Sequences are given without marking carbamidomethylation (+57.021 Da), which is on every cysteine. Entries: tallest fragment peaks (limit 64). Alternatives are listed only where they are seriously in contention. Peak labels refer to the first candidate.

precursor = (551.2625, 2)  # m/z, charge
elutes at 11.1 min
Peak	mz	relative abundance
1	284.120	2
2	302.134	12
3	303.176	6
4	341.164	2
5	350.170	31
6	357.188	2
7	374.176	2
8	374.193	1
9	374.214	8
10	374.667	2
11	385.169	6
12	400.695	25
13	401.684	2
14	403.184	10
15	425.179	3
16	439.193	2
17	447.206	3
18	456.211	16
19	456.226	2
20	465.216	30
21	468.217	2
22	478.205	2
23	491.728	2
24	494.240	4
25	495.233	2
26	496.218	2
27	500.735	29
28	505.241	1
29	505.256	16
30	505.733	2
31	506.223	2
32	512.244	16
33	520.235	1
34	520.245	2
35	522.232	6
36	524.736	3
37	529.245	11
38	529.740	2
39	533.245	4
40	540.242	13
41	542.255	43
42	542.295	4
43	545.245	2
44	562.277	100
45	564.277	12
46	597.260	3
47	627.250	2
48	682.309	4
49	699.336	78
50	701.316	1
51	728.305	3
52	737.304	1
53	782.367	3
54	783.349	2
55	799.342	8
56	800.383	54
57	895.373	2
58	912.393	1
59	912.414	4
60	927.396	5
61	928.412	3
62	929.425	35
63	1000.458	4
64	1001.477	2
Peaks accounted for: y2 303.176, y3 374.214, y4 505.256, y5 562.277, y6 699.336, y6^2+ 350.170, y7 800.383, y7^2+ 400.695, y8 929.425, y8^2+ 465.216, y9 1000.458, y9^2+ 500.735, b3 302.134, b4 403.184, b5 540.242, b6 597.260, b7 728.305, b8 799.342, b9 927.396, y3-17 357.188, y5-17 545.245, y6-17 682.309, y7-18 782.367, y7-17 783.349, y8-17 912.393, y8-18^2+ 456.211, y9-18^2+ 491.728, b3-18 284.120, b4-18 385.169, b5-18 522.232, a5 512.244, precursor-18^2+ 542.255, internal ETHG 425.179, internal AETH 439.193
Putative IDs: {"TAETHGMAQR": "99%"}
Calculated monoisotopic mass: 1100.5033 Da | Error: +6.5 ppm | Matched intensity: 88% | Protein: Indolepyruvate oxidoreductase subunit IorB (NEF87_005011, A0ABY6HZF7) | Taxon: Candidatus Lokiarchaeum | Observed mass: 1100.510 Da | Order not shown by the fragments: none

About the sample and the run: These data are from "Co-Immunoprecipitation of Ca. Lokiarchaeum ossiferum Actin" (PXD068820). The material is from Candidatus Lokiarchaeum ossiferum. Sample conditions: material: formaldehyde-crosslinked cell lysate; treatment: IgG beads (control); extract: immunoprecipitation, on-bead digest. Protein cleavage by trypsin. MS used: timsTOF HT.